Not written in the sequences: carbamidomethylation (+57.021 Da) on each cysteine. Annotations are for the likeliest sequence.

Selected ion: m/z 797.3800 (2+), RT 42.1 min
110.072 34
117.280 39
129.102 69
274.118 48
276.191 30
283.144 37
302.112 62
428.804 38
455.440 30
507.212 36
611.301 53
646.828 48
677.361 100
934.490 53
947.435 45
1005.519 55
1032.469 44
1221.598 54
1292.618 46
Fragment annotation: 677.361 (y7), 934.490 (y9), 1005.519 (y10), 1221.598 (y12), 611.301 (y12^2+), 1292.618 (y13), 646.828 (y13^2+), 302.112 (b2), 274.118 (a2)
Sequence: DWASEAEKTSGGLSR
Estimated probability: 90%
PTMs: none
Calculated mass: 1592.7431 Da
Error: +1.5 ppm
Explained intensity: 56%
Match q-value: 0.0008
Protein's organism: Homo sapiens

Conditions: In terms of species, the sample is from Homo sapiens. Experimental condition: run type: fraction series; material: kidney cortex biopsy, pooled; fraction: gel slice 06. The digestion used trypsin. Data were collected on Q Exactive HF.